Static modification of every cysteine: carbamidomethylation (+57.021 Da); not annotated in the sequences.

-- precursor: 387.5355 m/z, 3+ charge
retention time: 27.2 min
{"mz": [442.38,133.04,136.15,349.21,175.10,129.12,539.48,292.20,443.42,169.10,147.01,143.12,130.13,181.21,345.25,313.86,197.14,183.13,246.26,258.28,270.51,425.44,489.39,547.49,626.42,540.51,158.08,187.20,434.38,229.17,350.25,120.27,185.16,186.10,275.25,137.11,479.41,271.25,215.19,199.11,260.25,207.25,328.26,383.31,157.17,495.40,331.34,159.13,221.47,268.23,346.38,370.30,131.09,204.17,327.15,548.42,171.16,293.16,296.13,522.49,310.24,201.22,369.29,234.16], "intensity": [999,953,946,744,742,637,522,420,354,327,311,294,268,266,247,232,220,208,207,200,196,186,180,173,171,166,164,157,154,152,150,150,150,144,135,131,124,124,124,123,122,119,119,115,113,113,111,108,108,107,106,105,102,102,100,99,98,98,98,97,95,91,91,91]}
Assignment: YQGLCPPVAR (confidence 0.99)
PTMs: only the fixed ones; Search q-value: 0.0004; Measured neutral mass: 1159.585 Da; Order taken from the database: Y1-Q2, L4-C5
Ions assigned: 442.38 [y(4)], 136.15 [Y immonium], 349.21 [b(3)], 175.10 [y(1)], 539.48 [y(5)], 292.20 [b(2)], 443.42 [y(4) isotope], 345.25 [y(3)], 246.26 [y(2)], 270.51 [y(5)^2], 540.51 [y(5) isotope], 229.17 [y(2)-NH3], 328.26 [y(3)-NH3], 157.17 [y(1)-H2O]

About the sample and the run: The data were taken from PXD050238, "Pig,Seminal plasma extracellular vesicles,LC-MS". Taxonomy: Sus scrofa domesticus. Proteomics of seminal plasma extracellular vesicles from boars with extremely high or low sperm motility, to find protein biomarkers related to sperm motility. Twelve boars were studied, six per motility group. The sample: strain: Yorkshire; material: seminal plasma extracellular vesicles; extract: ultracentrifugation-isolated vesicles, urea lysis, FASP trypsin digest. Proteins were digested with trypsin. Fragment spectra were generated by HCD and measured on Orbitrap Fusion. Fragment tolerance: 0.5 m/z.